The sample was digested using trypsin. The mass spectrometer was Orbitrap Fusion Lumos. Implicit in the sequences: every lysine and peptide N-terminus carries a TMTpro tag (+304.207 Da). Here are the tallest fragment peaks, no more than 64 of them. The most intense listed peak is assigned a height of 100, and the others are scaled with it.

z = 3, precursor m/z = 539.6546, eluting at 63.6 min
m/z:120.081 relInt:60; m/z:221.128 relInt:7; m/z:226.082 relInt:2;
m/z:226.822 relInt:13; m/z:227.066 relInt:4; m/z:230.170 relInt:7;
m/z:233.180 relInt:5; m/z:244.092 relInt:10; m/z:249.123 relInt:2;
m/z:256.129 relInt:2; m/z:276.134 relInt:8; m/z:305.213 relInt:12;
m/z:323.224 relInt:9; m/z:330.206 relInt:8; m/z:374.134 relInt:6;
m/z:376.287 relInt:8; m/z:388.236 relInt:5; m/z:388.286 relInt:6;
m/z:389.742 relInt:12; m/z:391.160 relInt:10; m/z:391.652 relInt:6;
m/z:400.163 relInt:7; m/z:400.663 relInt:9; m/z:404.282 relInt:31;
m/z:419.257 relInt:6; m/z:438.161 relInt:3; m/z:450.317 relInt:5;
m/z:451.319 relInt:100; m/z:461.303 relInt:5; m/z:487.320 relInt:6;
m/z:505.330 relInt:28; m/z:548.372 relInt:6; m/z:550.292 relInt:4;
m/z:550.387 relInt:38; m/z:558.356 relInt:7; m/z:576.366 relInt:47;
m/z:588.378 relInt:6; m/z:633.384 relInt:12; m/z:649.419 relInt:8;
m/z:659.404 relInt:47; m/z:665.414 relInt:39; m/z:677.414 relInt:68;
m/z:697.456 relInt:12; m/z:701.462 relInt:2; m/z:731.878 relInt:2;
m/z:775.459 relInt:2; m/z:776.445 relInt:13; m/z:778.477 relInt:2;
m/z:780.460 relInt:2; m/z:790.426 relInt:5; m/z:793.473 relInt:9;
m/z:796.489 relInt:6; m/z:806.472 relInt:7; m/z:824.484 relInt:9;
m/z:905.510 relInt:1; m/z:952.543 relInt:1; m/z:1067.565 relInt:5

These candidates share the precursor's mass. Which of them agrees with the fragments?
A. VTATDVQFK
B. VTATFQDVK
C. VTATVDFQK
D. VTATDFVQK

B, peptide VTATFQDVK. Matching b and y ions: 5 for A, 11 for B, 5 for C and 5 for D.

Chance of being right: 0.99
Fragment ions:
120.081 → imm F
221.128 → int(TF-CO)
244.092 → int(QD)
249.123 → int(TF)
276.134 → int(FQ)
305.213 → tag ion
376.287 → a1
388.236 → y4-H2O++
391.160 → int(FQD)
404.282 → b1
451.319 → y1
487.320 → b2-H2O
505.330 → b2
548.372 → a3
550.387 → y2
558.356 → b3-H2O
576.366 → b3
649.419 → a4
659.404 → b4-H2O
665.414 → y3
677.414 → b4
775.459 → y4-H2O
776.445 → y4-NH3
793.473 → y4
796.489 → a5
806.472 → b5-H2O
824.484 → b5
952.543 → b6
1067.565 → b7